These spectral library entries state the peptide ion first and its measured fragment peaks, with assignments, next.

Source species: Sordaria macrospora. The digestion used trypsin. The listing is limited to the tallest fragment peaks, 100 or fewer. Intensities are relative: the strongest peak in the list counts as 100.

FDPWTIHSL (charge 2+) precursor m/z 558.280
86.0972 : 18 (immonium L/I)
110.0718 : 32 (immonium H)
120.0811 : 100 (immonium F)
125.0713 : 19
126.4907 : 1
129.0664 : 4
132.0811 : 4
132.1019 : 6 (y1)
138.0670 : 2
159.0921 : 13 (immonium W)
169.1339 : 2
173.1294 : 5
175.0869 : 1
185.0924 : 6 (internal DP-CO)
185.1649 : 1
187.0871 : 5
191.1182 : 16
199.1812 : 1
201.1239 : 4 (y2-H2O)
213.0876 : 4 (internal DP)
213.1602 : 2
215.1396 : 2 (internal TI)
217.0974 : 49
219.1342 : 35 (y2)
223.1544 : 2 (internal IH-CO)
225.0984 : 13 (internal HS)
234.1272 : 1
235.1078 : 64 (a2)
243.1100 : 2
244.1655 : 1
251.1513 : 13 (internal IH)
256.1452 : 39 (internal PW-CO)
259.1229 : 6
260.1397 : 10 (internal WT-CO)
263.1032 : 39 (b2)
284.1399 : 42 (internal PW)
288.1338 : 6 (internal WT)
304.1701 : 2
318.1688 : 32
334.1899 : 1 (internal TIH-H2O)
338.1826 : 28 (y3-H2O)
341.1605 : 2
347.6868 : 6
352.1988 : 21 (internal TIH)
352.6800 : 5
356.1934 : 73 (y3)
360.1547 : 1 (b3)
361.6853 : 25
366.1805 : 1
367.1772 : 13 (internal PWT-H2O)
370.1938 : 2
370.6895 : 20
385.1876 : 21 (internal PWT)
399.1635 : 2
403.1631 : 1
404.2278 : 2
409.2212 : 5
418.2267 : 46 (y7-H2O++)
427.2327 : 98 (y7++)
439.2290 : 9 (internal TIHS)
451.2656 : 9 (y4-H2O)
454.2489 : 2
457.2427 : 2
467.2247 : 1
469.2772 : 18 (y4)
480.2618 : 15
482.2033 : 2
498.2723 : 12 (internal PWTI)
510.2827 : 3
534.2875 : 1
535.2729 : 2
538.2801 : 10 (internal WTIH)
552.3154 : 17 (y5-H2O)
566.2725 : 2
570.3256 : 59 (y5)
595.2910 : 1
599.2703 : 2
607.3353 : 14
617.3234 : 6
625.3092 : 9
635.3318 : 27 (internal PWTIH)
648.3504 : 2
704.3526 : 10
712.3611 : 1
720.3820 : 2
722.3644 : 8 (internal PWTIHS)
738.3943 : 20 (y6-H2O)
739.3802 : 2
740.3657 : 4
756.4038 : 57 (y6)
762.3734 : 7
764.3839 : 7
807.3229 : 3
827.3723 : 2
828.3774 : 5
835.4446 : 10 (y7-H2O)
853.4586 : 41 (y7)
968.4857 : 1 (y8)
1082.5757 : 1
1153.4436 : 1
Confidence: 0.99

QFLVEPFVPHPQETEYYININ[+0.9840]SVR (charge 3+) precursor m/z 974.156
201.1204 : 3
204.0967 : 2
207.1237 : 7 (internal PH-CO)
211.1430 : 2
213.1593 : 5 (internal LV)
217.1336 : 4 (internal PF-CO)
219.1494 : 3
226.1180 : 1 (internal PQ)
227.1745 : 1
229.1184 : 17 (internal VE)
235.1187 : 24 (internal PH)
245.1285 : 11 (internal PF)
249.1599 : 1
262.0876 : 2
324.2276 : 6
327.1311 : 1 (internal YY)
328.1671 : 1
342.2010 : 6 (internal LVE)
344.1962 : 23 (y3-NH3)
356.1611 : 1 (internal EPF-H2O)
361.2193 : 44 (y3)
372.1915 : 84 (b3-NH3)
374.1698 : 1 (internal EPF)
427.2318 : 2
437.3107 : 4
441.2512 : 2 (internal PFVP)
443.2646 : 30
455.2240 : 1
471.2598 : 37 (b4-NH3)
473.2369 : 3 (internal VEPF)
476.2466 : 23 (y4)
518.2783 : 2
550.3134 : 3
567.3582 : 1
568.4047 : 5
578.3060 : 14 (internal PFVPH)
589.3304 : 5 (y5)
600.2997 : 5 (b5-NH3)
616.3307 : 2
617.3357 : 4 (b5)
680.4380 : 1
685.3901 : 1
689.2119 : 2
689.3401 : 2
690.3308 : 2
703.3761 : 16 (y6)
704.3675 : 5
714.3379 : 1
729.4164 : 2
730.4222 : 9
788.2687 : 2
816.4553 : 13 (y7)
819.3591 : 2
843.5125 : 8
888.4090 : 1
932.4512 : 5 (y15++)
932.9406 : 2
972.4727 : 2 (y16-NH3++)
979.5258 : 7 (y8)
980.5133 : 5
1088.4020 : 2
1097.4917 : 1
1104.5544 : 2
1137.8123 : 11
1142.5819 : 9 (y9)
1145.5212 : 2
1146.4792 : 1
1152.5903 : 20 (y19++)
1153.0695 : 63
1153.5459 : 16
1162.5439 : 3
1201.4829 : 2
1208.1047 : 7 (y20-H2O++)
1208.5757 : 23 (y20-NH3++)
1217.0859 : 2 (y20++)
1217.5841 : 7
1249.1007 : 1
1267.1340 : 2
1271.5994 : 4 (b21-H2O++)
1273.5942 : 2
1274.5596 : 1
1325.5984 : 2
1326.6194 : 2
1372.6533 : 7 (y11)
1437.6721 : 2
1488.6455 : 3
1501.6940 : 2 (y12)
1600.7092 : 4
1630.7561 : 2
1710.8054 : 2
1726.8180 : 100 (y14)
1829.8630 : 2
1863.8529 : 5 (y15)
1942.8827 : 6
1943.9141 : 8 (y16-NH3)
1944.8761 : 2
1959.9523 : 9
1960.9286 : 76 (y16)
2059.9944 : 9 (y17)
2287.1006 : 6 (y19-NH3)
Confidence: 0.99

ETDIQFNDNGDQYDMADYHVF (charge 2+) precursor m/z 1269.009
195.0749 : 13
201.1243 : 8
204.0878 : 3
209.1425 : 3
229.1183 : 2
237.1353 : 5
239.5892 : 2
242.1515 : 5
255.1109 : 3
273.1187 : 3
276.1330 : 3
301.1318 : 7
310.1045 : 4
314.1400 : 3
328.1135 : 17 (b3-H2O)
346.1232 : 25 (b3)
357.1790 : 3 (internal DIQ)
368.1957 : 3
400.1990 : 11 (internal YHV)
402.2137 : 10 (y3)
413.2028 : 26
416.1569 : 9 (internal DYH)
431.2122 : 6 (a4)
441.1999 : 15 (b4-H2O)
458.2219 : 4 (internal TDIQ)
459.2108 : 14 (b4)
487.1975 : 4 (internal ADYH)
515.2280 : 4 (internal DYHV)
558.2710 : 3
565.2786 : 11 (y4)
569.2528 : 3 (b5-H2O)
586.2654 : 3
587.2742 : 6 (b5)
588.5684 : 3
618.2332 : 4
680.3041 : 7 (y5)
717.3080 : 5 (b6-NH3)
718.2916 : 4
734.3429 : 2 (b6)
751.3425 : 9 (y6)
760.3502 : 4
786.3535 : 3
832.3301 : 3
882.3801 : 14 (y7)
930.4531 : 5
997.4017 : 11 (y8)
1017.4911 : 14
1160.4696 : 9 (y9)
1164.5654 : 16
1166.5430 : 4
1271.5261 : 5 (y10-NH3)
1288.5103 : 3 (y10)
1289.5317 : 4
1461.5737 : 12
1549.7571 : 100
1551.7416 : 24
1574.6217 : 11 (y13)
1690.6327 : 5
1786.6765 : 17 (b15)
1803.6880 : 6 (y15)
1804.6755 : 18
1815.6731 : 7
1933.6608 : 5
1950.7096 : 18
2009.4076 : 4
2010.0206 : 4
2061.7695 : 4 (y17-NH3)
Confidence: 0.99

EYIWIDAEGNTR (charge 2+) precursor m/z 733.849
102.0549 : 1 (a1)
104.0532 : 7
110.0712 : 2
119.0500 : 1
120.0807 : 4
126.4879 : 1
129.1021 : 8
130.0658 : 1
130.0861 : 1
132.0805 : 1
136.0757 : 38 (immonium Y)
141.1020 : 5
147.1127 : 4
159.0916 : 39 (immonium W)
164.5716 : 1
169.0970 : 3
173.1282 : 1
175.1196 : 9 (y1)
187.0864 : 4
187.1053 : 1
196.4254 : 2
196.4474 : 2
199.1808 : 6
201.0869 : 2 (internal AE)
201.1222 : 2
205.0978 : 1
210.0257 : 1
215.1030 : 1
220.0950 : 1
226.1548 : 6
227.1753 : 5
237.1225 : 5
244.1652 : 15
247.1078 : 11
249.1596 : 7 (internal YI-CO)
250.1187 : 1
255.1489 : 1
259.0947 : 1
265.1183 : 55 (a2)
272.1754 : 18 (internal IW-CO)
275.1024 : 14 (b2-H2O)
276.1661 : 2 (y2)
277.1546 : 2 (internal YI)
283.1442 : 11
293.1127 : 71 (b2)
300.1712 : 15 (internal IW)
334.1070 : 4
360.1928 : 3
388.1861 : 5 (b3-H2O)
406.1960 : 24 (b3)
415.1994 : 2 (internal WID)
422.1508 : 2
430.2086 : 1 (y4-NH3)
447.2302 : 25 (y4)
448.1681 : 1
463.2255 : 2
469.3100 : 2
486.1607 : 1
508.2630 : 1
547.2673 : 1
574.2632 : 9 (b4-H2O)
576.2740 : 12 (y5)
592.2768 : 10 (b4)
602.2504 : 1
647.3103 : 50 (y6)
672.3632 : 2
715.3491 : 7
744.3286 : 2 (y7-H2O)
745.3098 : 3 (y7-NH3)
746.3268 : 2
762.3365 : 96 (y7)
793.3801 : 1
810.3734 : 2
816.3942 : 2
837.9062 : 1
875.4220 : 74 (y8)
1036.4651 : 10
1044.4824 : 3 (y9-NH3)
1045.4637 : 2
1061.4976 : 37 (y9)
1062.5017 : 100
1070.5647 : 3
1128.4141 : 3
1140.5920 : 2
1157.5107 : 3
1174.5767 : 8 (y10)
1175.5898 : 19
1191.5825 : 3
1241.5022 : 4
1304.6050 : 2
Confidence: 0.99

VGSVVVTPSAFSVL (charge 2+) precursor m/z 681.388
119.0490 : 4
120.0809 : 55 (immonium F)
126.4686 : 3
126.4786 : 4
129.1022 : 4 (a2)
130.0651 : 10
132.1017 : 19 (y1)
133.0432 : 5
136.0754 : 100
141.1020 : 2
147.1132 : 3
155.0819 : 2
157.0966 : 5 (b2)
159.0913 : 23
159.1127 : 12 (internal SV-CO)
165.0546 : 9
167.0821 : 3
171.1119 : 4
182.0814 : 18
187.0896 : 3
187.1070 : 21 (internal SV)
199.1441 : 6 (internal VV)
217.0976 : 6 (internal FS-H2O)
222.0779 : 2
226.1185 : 20 (b3-H2O)
231.1694 : 26 (y2)
235.1053 : 3 (internal FS)
238.1189 : 12 (internal PSA-H2O)
244.1297 : 10 (b3)
249.1603 : 3
256.1305 : 10 (internal PSA)
256.6780 : 2
268.1643 : 4 (internal SVV-H2O)
282.1864 : 3
286.1758 : 2 (internal SVV)
288.1332 : 4
297.1916 : 7
298.2132 : 4 (internal VVV)
301.7834 : 6
305.2213 : 2
315.2021 : 12 (a4)
316.1671 : 3
323.8987 : 3
325.1868 : 29 (b4-H2O)
339.1626 : 5
343.1966 : 41 (b4)
345.1444 : 17
351.1744 : 4
357.1781 : 5 (internal TPSA)
367.2335 : 4
373.2170 : 5
375.2025 : 12
397.2419 : 11 (internal VVTP)
403.1967 : 24 (internal PSAF)
406.2061 : 5
414.2700 : 15 (a5)
424.2579 : 32 (b5-H2O)
426.2383 : 9
442.2657 : 47 (b5)
457.2070 : 3
472.2200 : 15
476.2473 : 5
490.2296 : 5 (internal PSAFS)
504.2432 : 7
507.2818 : 6
513.3394 : 3 (a6)
523.3261 : 21 (b6-H2O)
525.3050 : 32
541.3322 : 24 (b6)
543.3188 : 22
555.2529 : 7
571.2853 : 17
573.2672 : 35
589.3002 : 8 (internal PSAFSV)
591.2781 : 6
606.3556 : 5
614.3817 : 4 (a7)
624.3683 : 33 (b7-H2O)
642.3776 : 19 (b7)
654.3179 : 5
672.3329 : 21
690.3464 : 4
702.3730 : 4 (y7-H2O)
720.3892 : 27 (y7)
771.3961 : 7
789.4112 : 7
808.4479 : 5 (b9-H2O)
821.4369 : 17 (y8)
826.4639 : 7 (b9)
826.8960 : 4
879.4816 : 15
886.4282 : 5
887.4449 : 6
897.5010 : 23 (b10)
904.4635 : 4
915.4167 : 5
1015.4667 : 4
1044.5643 : 4 (b11)
1095.5828 : 4
1113.5979 : 23 (b12-H2O)
Confidence: 0.99

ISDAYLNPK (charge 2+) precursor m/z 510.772
72.0812 : 2
86.0968 : 100 (immonium L/I)
136.0756 : 5 (immonium Y)
143.1175 : 2
147.1125 : 3 (y1)
173.1284 : 19 (a2)
201.1230 : 12 (b2)
203.0657 : 2 (internal SD)
226.1539 : 4 (y2-H2O)
244.1655 : 17 (y2)
257.1960 : 2
274.1028 : 5 (internal SDA)
277.1531 : 1 (internal YL)
298.1396 : 3 (b3-H2O)
313.1864 : 2
316.1486 : 4 (b3)
341.1805 : 5 (y3-NH3)
350.1324 : 6 (internal DAY)
358.2083 : 11 (y3)
409.1686 : 2
419.1573 : 2
437.1664 : 4 (internal SDAY)
455.2584 : 2
463.2147 : 3 (internal DAYL)
471.2917 : 7 (y4)
550.2478 : 2 (b5)
634.3555 : 8 (y5)
705.3934 : 9 (y6)
820.4170 : 14 (y7)
889.4413 : 1 (y8-H2O)
907.4512 : 24 (y8)
Confidence: 0.99